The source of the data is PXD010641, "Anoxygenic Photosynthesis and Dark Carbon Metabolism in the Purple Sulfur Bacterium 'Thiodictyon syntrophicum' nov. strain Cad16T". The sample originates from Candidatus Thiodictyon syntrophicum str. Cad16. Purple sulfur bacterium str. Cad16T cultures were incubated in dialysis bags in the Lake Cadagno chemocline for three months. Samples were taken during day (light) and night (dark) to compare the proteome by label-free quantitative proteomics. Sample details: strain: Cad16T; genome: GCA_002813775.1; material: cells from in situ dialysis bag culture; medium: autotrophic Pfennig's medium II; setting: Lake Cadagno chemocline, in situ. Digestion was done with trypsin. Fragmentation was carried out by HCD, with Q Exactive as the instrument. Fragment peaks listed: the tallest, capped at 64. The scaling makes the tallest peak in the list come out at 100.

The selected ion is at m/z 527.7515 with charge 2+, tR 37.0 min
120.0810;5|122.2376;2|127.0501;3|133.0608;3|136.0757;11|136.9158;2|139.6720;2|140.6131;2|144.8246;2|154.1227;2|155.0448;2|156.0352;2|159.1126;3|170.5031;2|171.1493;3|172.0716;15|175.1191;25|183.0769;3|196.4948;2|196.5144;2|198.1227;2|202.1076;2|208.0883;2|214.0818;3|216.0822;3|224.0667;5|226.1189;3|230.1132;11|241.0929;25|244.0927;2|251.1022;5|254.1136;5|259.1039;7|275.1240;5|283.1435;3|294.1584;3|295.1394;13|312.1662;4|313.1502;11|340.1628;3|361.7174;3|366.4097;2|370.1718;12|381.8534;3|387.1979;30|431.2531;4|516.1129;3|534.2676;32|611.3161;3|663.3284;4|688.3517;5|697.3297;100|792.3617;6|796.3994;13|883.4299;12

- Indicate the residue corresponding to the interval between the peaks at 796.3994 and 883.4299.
  Gap 87.0305: serine (S), residue mass 87.0320.

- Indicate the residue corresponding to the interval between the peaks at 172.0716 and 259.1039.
  Here the gap is 87.0323, a match for serine (S) with its residue mass of 87.0320.

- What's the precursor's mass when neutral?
  With 1.00728 as the proton mass, (m/z − 1.00728) × 2 = 1053.488 Da.

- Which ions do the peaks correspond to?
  {"y5": 697.3297, "y4": 534.2676, "y3": 387.1979, "y1": 175.1191, "b3-H2O": 241.0929, "b2": 172.0716, "y6": 796.3994, "y3-NH3": 370.1718, "y7": 883.4299, "Y immonium": 136.0757, "b3": 259.1039, "F immonium": 120.0810, "b4-H2O": 340.1628, "b2-NH3": 155.0448}

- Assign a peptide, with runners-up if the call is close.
  GNSVYFPDR
Conf.: 0.99

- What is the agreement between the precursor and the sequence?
  +0.5 ppm, based on a calculated m/z of 527.7513.

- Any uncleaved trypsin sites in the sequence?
  Count: 0.

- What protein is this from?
  Ribonuclease R (rnr, A0A2K8UGD3), residues 350 to 358.